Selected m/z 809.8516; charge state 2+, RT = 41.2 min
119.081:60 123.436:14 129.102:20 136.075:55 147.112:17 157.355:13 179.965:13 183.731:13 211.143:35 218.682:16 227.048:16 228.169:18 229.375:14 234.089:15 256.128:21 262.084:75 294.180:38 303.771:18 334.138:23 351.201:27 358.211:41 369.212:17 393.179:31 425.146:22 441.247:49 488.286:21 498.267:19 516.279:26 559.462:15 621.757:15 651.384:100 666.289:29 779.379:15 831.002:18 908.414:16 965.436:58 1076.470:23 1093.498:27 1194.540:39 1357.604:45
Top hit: TC[Carbamidomethyl]YTQGEIC[Carbamidomethyl]IMDK
Confidence in the match: 99%
Calculated mass: 1617.6837 Da; Explained intensity: 42%; Bonds covered: 9 of 12; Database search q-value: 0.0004
Ions assigned:
119.081 60 none
123.436 14 none
129.102 20 y1-H2O+
136.075 55 immonium Y
147.112 17 y1+
157.355 13 none
179.965 13 none
183.731 13 none
211.143 35 none
218.682 16 none
227.048 16 none
228.169 18 none
229.375 14 none
234.089 15 a2+
256.128 21 none
262.084 75 b2+
294.180 38 none
303.771 18 none
334.138 23 none
351.201 27 none
358.211 41 none
369.212 17 none
393.179 31 y3+
425.146 22 b3+
441.247 49 none
488.286 21 none
498.267 19 none
516.279 26 none
559.462 15 none
621.757 15 none
651.384 100 none
666.289 29 y5+
779.379 15 y6+
831.002 18 none
908.414 16 y7+
965.436 58 y8+
1076.470 23 y9-NH3+
1093.498 27 y9+
1194.540 39 y10+
1357.604 45 y11+

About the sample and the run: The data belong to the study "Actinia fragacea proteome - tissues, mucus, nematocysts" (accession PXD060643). The biological material was derived from Actinia fragacea. Recorded for this sample: extract: SDT buffer protein extract, trypsin digest. Digested with trypsin. Data were collected on Q Exactive HF.